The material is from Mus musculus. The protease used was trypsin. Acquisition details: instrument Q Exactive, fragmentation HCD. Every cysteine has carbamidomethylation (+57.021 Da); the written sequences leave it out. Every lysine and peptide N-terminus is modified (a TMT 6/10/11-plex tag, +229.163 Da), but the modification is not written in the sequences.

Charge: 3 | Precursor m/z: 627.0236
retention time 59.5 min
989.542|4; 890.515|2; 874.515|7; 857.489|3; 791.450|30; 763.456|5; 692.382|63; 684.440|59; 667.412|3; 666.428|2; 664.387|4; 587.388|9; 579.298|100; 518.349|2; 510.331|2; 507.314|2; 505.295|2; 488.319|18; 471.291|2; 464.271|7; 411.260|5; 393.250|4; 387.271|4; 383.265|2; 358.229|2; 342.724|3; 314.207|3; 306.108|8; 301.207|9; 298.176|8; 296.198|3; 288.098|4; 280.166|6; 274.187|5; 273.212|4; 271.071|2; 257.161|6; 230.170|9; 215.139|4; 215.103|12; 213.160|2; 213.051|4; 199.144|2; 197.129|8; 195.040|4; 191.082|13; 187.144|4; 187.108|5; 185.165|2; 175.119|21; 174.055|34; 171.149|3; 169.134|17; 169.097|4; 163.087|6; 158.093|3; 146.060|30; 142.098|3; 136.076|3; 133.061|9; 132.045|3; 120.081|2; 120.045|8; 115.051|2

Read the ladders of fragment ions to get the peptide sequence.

With a charge of 3+, the precursor at m/z 627.0236 amounts to 1878.049 Da as a neutral molecule.

Reading from the C-terminal end, the y series starts at water plus a proton (19.018):
y1 175.119: +156.101 = R
y2 274.187: +99.068 = V
y3 387.271: +113.084 = L/I
y4 488.319: +101.048 = T
y5 587.388: +99.069 = V
y6 684.440: +97.052 = P
y7 874.515: +190.075 = W(+3.99)
y8 989.542: +115.027 = D
Spacing between the final y ion and MH+: 889.51 = a gap, not read here

b series from the N-terminal end, starting value H+ (1.007):
b1 301.207: +300.200 = A with the terminal +229.16
b2 464.271: +163.064 = Y
b3 579.298: +115.027 = D
b4 692.382: +113.084 = L/I
b5 791.450: +99.068 = V
b6 890.515: +99.065 = V

The matched peptide reads AYDLVVDW[Trp->Kynurenin]PVTLVR and has a calculated mass of 1878.045 Da. The steps do not tell L from I, so the letters chosen there are not shown by the ladders.

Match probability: 90%
What each peak is:
* 136.076 = immonium Y
* 158.093 = y1-NH3
* 169.134 = internal PV-CO
* 171.149 = internal VV-CO
* 175.119 = y1
* 185.165 = internal LV-CO
* 187.108 = internal VD-CO
* 187.144 = internal TL-CO
* 197.129 = internal PV
* 199.144 = internal VV
* 213.160 = internal LV
* 215.103 = internal VD
* 215.139 = internal TL
* 230.170 = cleaved tag
* 257.161 = y2-NH3
* 273.212 = a1
* 274.187 = y2
* 280.166 = internal PVT-H2O
* 296.198 = internal VTL-H2O
* 298.176 = internal PVT
* 301.207 = b1
* 306.108 = internal DW[Trp->Kynurenin]
* 314.207 = internal VTL
* 342.724 = y6^2
* 387.271 = y3
* 411.260 = internal PVTL
* 464.271 = b2
* 471.291 = y4-NH3
* 488.319 = y4
* 510.331 = internal PVTLV
* 579.298 = b3
* 587.388 = y5
* 664.387 = a4
* 666.428 = y6-H2O
* 667.412 = y6-NH3
* 684.440 = y6
* 692.382 = b4
* 763.456 = a5
* 791.450 = b5
* 857.489 = y7-NH3
* 874.515 = y7
* 890.515 = b6
* 989.542 = y8